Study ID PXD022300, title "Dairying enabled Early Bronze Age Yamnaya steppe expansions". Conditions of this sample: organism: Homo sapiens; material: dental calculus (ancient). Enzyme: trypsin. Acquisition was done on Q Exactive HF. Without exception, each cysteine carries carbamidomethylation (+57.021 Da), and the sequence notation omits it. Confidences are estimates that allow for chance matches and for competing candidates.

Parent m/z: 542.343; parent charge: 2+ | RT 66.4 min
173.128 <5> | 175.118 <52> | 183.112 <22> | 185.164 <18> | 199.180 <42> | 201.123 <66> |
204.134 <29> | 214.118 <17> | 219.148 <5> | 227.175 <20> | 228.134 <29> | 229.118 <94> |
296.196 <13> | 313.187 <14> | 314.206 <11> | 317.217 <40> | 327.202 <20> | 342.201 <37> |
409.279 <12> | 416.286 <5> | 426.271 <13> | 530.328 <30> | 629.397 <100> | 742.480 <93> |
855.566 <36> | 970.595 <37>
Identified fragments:
- 204.13: y2
- 317.22: y3
- 416.29: y4
- 530.33: y5
- 629.40: y6
- 742.48: y7
- 855.57: y8
- 970.60: y9
- 229.12: b2
- 342.20: b3
- 201.12: a2
- 314.21: a3
- 199.18: internal-LL-CO
- 214.12: internal-VN
- 227.18: internal-LL
- 313.19: internal-VNV
- 327.20: internal-LVN
- 426.27: internal-LVNV
What it could be:
- LN[Deamidated]LLVNVLGK | 0.99
PTMs: deamidation on N2 | Theoretical neutral mass: 1082.6699 Da | Share of listed intensity explained: 82% | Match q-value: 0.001